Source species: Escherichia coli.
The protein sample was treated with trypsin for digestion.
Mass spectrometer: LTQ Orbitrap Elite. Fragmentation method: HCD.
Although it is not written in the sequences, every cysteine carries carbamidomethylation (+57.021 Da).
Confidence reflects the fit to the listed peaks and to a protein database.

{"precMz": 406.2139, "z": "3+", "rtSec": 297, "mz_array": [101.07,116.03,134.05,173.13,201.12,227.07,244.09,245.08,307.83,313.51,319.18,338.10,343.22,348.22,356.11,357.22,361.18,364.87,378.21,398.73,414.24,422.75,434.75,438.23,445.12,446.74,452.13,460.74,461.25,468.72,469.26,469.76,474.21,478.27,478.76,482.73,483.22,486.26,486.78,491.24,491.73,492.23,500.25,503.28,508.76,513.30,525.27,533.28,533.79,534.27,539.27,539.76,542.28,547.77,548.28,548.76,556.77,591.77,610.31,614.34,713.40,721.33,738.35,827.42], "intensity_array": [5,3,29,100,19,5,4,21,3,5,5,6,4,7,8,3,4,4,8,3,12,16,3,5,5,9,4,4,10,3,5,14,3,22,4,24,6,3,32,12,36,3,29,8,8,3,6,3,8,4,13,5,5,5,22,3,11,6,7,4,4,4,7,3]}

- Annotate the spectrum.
  134.05 -> y1, 508.76 -> y8^2+, 201.12 -> b2, 357.22 -> b6^2+, 414.24 -> b7^2+, 478.27 -> b8^2+, 116.03 -> y1-18, 244.09 -> y2-18, 245.08 -> y2-17, 500.25 -> y8-17^2+, 348.22 -> b6-18^2+, 469.76 -> b8-17^2+, 533.79 -> b9-17^2+, 173.13 -> a2, 101.07 -> imm(Q)

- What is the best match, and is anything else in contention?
  1. SLERKVNQQD, firm

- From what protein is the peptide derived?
  UDP-3-O-(3-hydroxymyristoyl)glucosamine N-acyltransferase (lpxD, P65323), residues 332 to 341.